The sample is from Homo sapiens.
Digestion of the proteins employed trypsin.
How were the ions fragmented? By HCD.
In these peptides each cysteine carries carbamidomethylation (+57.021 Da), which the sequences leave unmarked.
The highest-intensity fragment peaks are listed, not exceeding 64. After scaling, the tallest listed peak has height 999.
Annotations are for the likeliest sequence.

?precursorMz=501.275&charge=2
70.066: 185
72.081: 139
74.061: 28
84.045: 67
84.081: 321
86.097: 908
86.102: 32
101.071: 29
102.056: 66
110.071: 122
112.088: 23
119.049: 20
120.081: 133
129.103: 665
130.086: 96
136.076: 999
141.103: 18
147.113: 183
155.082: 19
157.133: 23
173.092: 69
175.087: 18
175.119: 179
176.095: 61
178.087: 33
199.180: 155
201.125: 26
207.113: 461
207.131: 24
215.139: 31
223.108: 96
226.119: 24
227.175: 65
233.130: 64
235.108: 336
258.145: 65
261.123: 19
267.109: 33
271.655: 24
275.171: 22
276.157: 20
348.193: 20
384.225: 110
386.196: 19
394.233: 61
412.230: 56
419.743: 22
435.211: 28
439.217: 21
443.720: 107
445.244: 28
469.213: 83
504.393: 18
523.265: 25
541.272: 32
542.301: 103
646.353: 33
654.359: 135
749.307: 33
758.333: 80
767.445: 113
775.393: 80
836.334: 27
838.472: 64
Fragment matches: 147.113 y1, 275.171 y2, 412.230 y3, 541.272 y4, 654.359 y5, 767.445 y6, 384.225 y6^2, 838.472 y7, 419.743 y7^2, 235.108 b2, 348.193 b3, 129.103 y1-H2O, 130.086 y1-NH3, 258.145 y2-NH3, 523.265 y4-H2O, 207.113 a2, 199.180 internal-LI-CO, 227.175 internal-LI, 267.109 internal-Q(+0.98)H, 84.045 imm(Q-NH3), 84.081 imm(K-NH3), 86.097 imm(L/I), 101.071 imm(Q), 110.071 imm(H), 136.076 imm(Y)
Match: YALIQ(+0.98)HQK
Confidence: confident, 98%
Runners-up: none
Calculated mass: 1000.5342 Da | Share of listed intensity explained: 71% | Bond coverage: 7 of 7 | Observed mass: 1000.535 Da | Order taken from the database: none